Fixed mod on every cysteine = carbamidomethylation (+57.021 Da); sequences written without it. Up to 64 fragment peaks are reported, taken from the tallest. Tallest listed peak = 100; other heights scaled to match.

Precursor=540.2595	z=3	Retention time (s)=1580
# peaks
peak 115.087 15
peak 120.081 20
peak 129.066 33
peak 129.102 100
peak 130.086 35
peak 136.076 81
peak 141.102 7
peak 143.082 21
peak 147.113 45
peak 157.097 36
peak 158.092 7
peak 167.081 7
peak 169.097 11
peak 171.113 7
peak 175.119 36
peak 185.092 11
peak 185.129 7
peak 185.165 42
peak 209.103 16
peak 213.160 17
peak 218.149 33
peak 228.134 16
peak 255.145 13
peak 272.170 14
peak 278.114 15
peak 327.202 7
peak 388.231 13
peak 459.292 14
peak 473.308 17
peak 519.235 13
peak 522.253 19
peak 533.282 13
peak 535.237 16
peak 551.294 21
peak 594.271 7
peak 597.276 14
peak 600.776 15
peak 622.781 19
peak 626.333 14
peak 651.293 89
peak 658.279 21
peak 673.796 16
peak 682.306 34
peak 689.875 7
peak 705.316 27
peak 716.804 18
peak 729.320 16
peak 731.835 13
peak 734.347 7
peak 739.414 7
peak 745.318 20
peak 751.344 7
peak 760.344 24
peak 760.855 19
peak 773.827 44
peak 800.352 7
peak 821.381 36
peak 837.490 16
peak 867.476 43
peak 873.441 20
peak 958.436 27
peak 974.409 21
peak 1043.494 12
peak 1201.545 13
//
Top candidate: VGVYNQHSCDQLAK [secure, 99%]
Error: -0.2 ppm | Protein: ABC transporter domain-containing protein (PANT1444_LOCUS11030, A0A7S0ENA9) | Species: Phaeocystis antarctica | Measured neutral mass: 1617.757 Da | Order not shown by the fragments: N5-Q6, C9-D10, Q11-L12
Fragment assignments:
129.102,a2
136.076,imm Y
147.113,y1
157.097,b2
821.381,y7
130.086,y1-NH3
682.306,y11++
218.149,y2
958.436,y8
760.344,y13++
673.796,y11-NH3++
535.237,y9-NH3++
600.776,y10++
459.292,y4
731.835,y12++
734.347,y6
751.344,y13-H2O++

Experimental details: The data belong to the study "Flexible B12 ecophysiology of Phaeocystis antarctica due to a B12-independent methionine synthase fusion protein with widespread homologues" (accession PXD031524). Sample from Phaeocystis antarctica. Digestion protease: trypsin. Note that the instrument was Q Exactive.